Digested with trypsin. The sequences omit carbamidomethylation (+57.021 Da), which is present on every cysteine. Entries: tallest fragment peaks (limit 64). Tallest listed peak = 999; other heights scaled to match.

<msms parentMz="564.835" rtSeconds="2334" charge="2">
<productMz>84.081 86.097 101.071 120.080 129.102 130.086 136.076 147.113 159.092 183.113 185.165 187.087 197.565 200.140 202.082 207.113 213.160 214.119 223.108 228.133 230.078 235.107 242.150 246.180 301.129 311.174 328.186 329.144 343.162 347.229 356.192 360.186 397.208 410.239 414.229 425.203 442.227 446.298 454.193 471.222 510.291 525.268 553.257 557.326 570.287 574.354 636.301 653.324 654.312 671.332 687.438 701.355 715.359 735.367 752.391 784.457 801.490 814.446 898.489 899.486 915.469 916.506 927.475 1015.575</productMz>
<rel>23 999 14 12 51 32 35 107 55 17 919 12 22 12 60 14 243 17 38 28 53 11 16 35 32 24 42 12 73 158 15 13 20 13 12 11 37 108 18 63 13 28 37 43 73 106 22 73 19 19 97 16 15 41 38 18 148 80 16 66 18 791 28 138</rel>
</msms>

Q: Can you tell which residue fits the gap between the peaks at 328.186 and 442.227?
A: Observed difference: 114.041. Matching residue: asparagine (N). Residue mass: 114.043.

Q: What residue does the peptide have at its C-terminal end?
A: That is lysine (K).

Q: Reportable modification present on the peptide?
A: No reportable modification.

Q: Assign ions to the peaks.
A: 84.08 [immonium K-17] | 86.10 [immonium L/I] | 101.07 [immonium Q] | 129.10 [y1-18] | 130.09 [y1-17] | 147.11 [y1] | 185.17 [a2] | 200.14 [internal NL-28] | 202.08 [internal DN-28] | 213.16 [b2] | 228.13 [internal NL] | 230.08 [internal DN] | 242.15 [internal LQ] | 246.18 [y2] | 328.19 [b3] | 329.14 [internal VDN] | 343.16 [internal DNL] | 347.23 [y3] | 356.19 [internal NLQ] | 425.20 [b4-17] | 442.23 [b4] | 446.30 [y4] | 471.22 [internal DNLQ] | 557.33 [y5-17] | 574.35 [y5] | 687.44 [y6] | 784.46 [y7-17] | 801.49 [y7] | 898.49 [y8-18] | 899.49 [y8-17] | 916.51 [y8] | 1015.58 [y9]

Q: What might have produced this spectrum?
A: IVDNLQVTVK, probability 99%

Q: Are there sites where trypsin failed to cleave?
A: No missed sites.

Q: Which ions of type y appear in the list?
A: y1, y2, y3, y4, y5, y6, y7, y8 and y9.

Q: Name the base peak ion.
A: The peak at m/z 86.097 comes from immonium L/I, that is, the immonium ion of leucine or isoleucine.

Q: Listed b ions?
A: b2, b3 and b4.